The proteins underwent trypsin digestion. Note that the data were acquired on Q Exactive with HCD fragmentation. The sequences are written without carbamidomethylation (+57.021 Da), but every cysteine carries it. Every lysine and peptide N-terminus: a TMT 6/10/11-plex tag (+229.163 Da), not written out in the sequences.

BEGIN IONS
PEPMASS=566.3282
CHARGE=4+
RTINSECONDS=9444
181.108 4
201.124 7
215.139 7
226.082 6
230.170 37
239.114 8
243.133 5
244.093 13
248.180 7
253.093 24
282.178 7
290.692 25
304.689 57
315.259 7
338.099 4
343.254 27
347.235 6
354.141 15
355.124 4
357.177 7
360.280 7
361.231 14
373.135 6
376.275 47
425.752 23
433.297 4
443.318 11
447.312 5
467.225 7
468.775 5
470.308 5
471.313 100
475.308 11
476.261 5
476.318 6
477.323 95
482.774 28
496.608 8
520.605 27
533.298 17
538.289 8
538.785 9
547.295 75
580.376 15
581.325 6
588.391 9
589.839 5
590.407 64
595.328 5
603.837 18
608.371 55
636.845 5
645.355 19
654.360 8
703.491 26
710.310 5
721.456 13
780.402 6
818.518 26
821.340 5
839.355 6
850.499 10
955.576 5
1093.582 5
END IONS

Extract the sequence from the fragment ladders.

With m/z 566.3282 and charge 4+, the precursor has a neutral mass of 2261.284 Da.

The y ladder begins at 19.018 (water plus a proton) and is read from the C-terminus:
y1 376.275: +357.257 = K(+229.16)
y2 477.323: +101.048 = T
y3 590.407: +113.084 = L/I
y4 703.491: +113.084 = L/I
y5 818.518: +115.027 = D
y6 955.576: +137.058 = H
The last y ion falls 1306.71 short of MH+, which corresponds to an unresolved gap

The b-ion series, read from the N-terminus, with a start of 1.007 (one proton):
b1 343.254: +342.247 = L/I with the terminal +229.16
b2 471.313: +128.059 = Q
b3 608.371: +137.058 = H
b4 721.456: +113.085 = L/I
b5 850.499: +129.043 = E
b7 1093.582: +243.083 = a gap (could be D + Q, or E + N, or G + W, in either order)

Between the cleavages of b 1093.582 and y 955.576, by the precursor mass: 214.14 = a gap (could be L/I + T, in either order)

Combined: LQHLE{243.083}{214.14}HDLLTK. These steps give only the mass of each gap. Leu and Ile weigh the same, so both are written L.

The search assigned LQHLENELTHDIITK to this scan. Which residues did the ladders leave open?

243.083: NE, 243.086 by calculation
214.14: LT, 214.132 by calculation
Total: 2261.279 Da calculated, 2261.284 Da from the precursor.

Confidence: almost certain
Annotation: 215.139 -> LT internal, 226.082 -> EN-H2O internal, 230.170 -> cleaved tag, 239.114 -> TH internal, 243.133 -> LE internal, 244.093 -> EN internal, 253.093 -> HD internal, 304.689 -> b3(2+), 315.259 -> a1, 343.254 -> b1, 354.141 -> THD internal, 355.124 -> ENE-H2O internal, 357.177 -> LEN internal, 361.231 -> b4(2+), 373.135 -> ENE internal, 376.275 -> y1, 425.752 -> b5(2+), 443.318 -> a2, 467.225 -> LTHD internal, 471.313 -> b2, 477.323 -> y2, 482.774 -> b6(2+), 520.605 -> b11(3+), 538.289 -> b7-H2O(2+), 538.785 -> b7-NH3(2+), 547.295 -> b7(2+), 580.376 -> a3, 590.407 -> y3, 595.328 -> b8-NH3(2+), 603.837 -> b8(2+), 608.371 -> b3, 645.355 -> b9-H2O(2+), 654.360 -> b9(2+), 703.491 -> y4, 721.456 -> b4, 780.402 -> b11(2+), 818.518 -> y5, 850.499 -> b5, 955.576 -> y6, 1093.582 -> b7